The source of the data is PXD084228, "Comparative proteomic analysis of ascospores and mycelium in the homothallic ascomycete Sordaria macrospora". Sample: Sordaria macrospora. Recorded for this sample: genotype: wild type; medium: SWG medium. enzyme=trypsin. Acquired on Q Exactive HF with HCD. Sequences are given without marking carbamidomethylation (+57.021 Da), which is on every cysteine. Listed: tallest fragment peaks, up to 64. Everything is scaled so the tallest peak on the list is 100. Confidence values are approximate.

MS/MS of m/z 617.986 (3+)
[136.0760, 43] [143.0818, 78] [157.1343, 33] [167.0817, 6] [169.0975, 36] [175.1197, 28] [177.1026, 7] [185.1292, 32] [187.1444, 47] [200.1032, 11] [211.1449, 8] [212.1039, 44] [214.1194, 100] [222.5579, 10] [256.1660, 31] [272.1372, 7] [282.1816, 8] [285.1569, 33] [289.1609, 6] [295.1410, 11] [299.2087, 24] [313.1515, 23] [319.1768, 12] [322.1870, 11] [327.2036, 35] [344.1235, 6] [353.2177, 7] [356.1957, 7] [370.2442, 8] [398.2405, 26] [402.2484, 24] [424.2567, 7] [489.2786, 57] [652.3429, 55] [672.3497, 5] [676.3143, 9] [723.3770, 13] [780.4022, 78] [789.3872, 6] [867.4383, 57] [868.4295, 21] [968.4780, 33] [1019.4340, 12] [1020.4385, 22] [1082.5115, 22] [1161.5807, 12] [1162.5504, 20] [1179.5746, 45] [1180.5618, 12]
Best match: AAALAAGFPNTSGAYSLNR
P(correct): 99%
Cleavages seen: 15 of 18 | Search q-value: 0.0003 | Protein match: 3-ketoacyl-CoA thiolase (SMACR_07268, A0A8S8ZS70) | Protein positions: 94-112 | Measured neutral mass: 1850.936 Da | Order not fixed by the main ion series: A6-F8
Peaks accounted for:
Y immonium	136.0760
b2	143.0818
internal AL-CO	157.1343
y1	175.1197
internal AL	185.1292
internal AAG	200.1032
internal PN	212.1039
b3	214.1194
internal AAL	256.1660
y2-NH3	272.1372
y2	289.1609
internal PNT-H2O	295.1410
a4	299.2087
internal PNT	313.1515
b4	327.2036
a5	370.2442
b5	398.2405
y3	402.2484
y4	489.2786
y5	652.3429
y6	723.3770
y7	780.4022
y8	867.4383
y9	968.4780
y10	1082.5115
y11-H2O	1161.5807
y11-NH3	1162.5504
y11	1179.5746